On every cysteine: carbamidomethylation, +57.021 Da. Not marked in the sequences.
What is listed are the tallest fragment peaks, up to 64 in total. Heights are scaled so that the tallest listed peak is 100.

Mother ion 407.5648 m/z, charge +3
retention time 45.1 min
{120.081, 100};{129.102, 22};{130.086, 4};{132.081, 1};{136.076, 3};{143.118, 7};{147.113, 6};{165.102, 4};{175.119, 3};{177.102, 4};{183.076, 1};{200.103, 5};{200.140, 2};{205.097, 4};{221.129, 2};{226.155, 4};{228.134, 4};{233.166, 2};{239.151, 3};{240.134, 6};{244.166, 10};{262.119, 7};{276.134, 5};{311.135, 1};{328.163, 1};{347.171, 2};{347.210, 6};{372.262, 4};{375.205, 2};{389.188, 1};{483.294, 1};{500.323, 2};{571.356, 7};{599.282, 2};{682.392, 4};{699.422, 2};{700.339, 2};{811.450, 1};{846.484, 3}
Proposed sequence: FGGIFQAQKPK
Estimated confidence: 99%
Theoretical neutral mass: 1219.6713 Da
Intensity explained: 84%
Taxon: Treponema denticola
Residues whose order the peaks leave open: F1-G2
Fragment ions:
{120.081, 100} <imm. F>;{129.102, 22} <y1-H2O>;{130.086, 4} <y1-NH3>;{132.081, 1} <?>;{136.076, 3} <?>;{143.118, 7} <?>;{147.113, 6} <y1>;{165.102, 4} <?>;{175.119, 3} <?>;{177.102, 4} <a2>;{183.076, 1} <?>;{200.103, 5} <internal QA>;{200.140, 2} <?>;{205.097, 4} <b2>;{221.129, 2} <?>;{226.155, 4} <y2-H2O>;{228.134, 4} <internal GGI>;{233.166, 2} <?>;{239.151, 3} <?>;{240.134, 6} <?>;{244.166, 10} <y2>;{262.119, 7} <b3>;{276.134, 5} <internal FQ>;{311.135, 1} <?>;{328.163, 1} <internal QAQ>;{347.171, 2} <internal FQA>;{347.210, 6} <a4>;{372.262, 4} <y3>;{375.205, 2} <b4>;{389.188, 1} <?>;{483.294, 1} <y4-NH3>;{500.323, 2} <y4>;{571.356, 7} <y5>;{599.282, 2} <?>;{682.392, 4} <y6-NH3>;{699.422, 2} <y6>;{700.339, 2} <?>;{811.450, 1} <?>;{846.484, 3} <y7>

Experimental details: The biological material was derived from Treponema denticola ATCC 35405. SDS-PAGE for 6 min, in-gel trypsin digestion, Orbitrap (Q Exactive) LC-MS/MS, label-free quantification with MaxQuant. Cleaved with trypsin. Peptides were fragmented with HCD and the spectra were recorded on Q Exactive.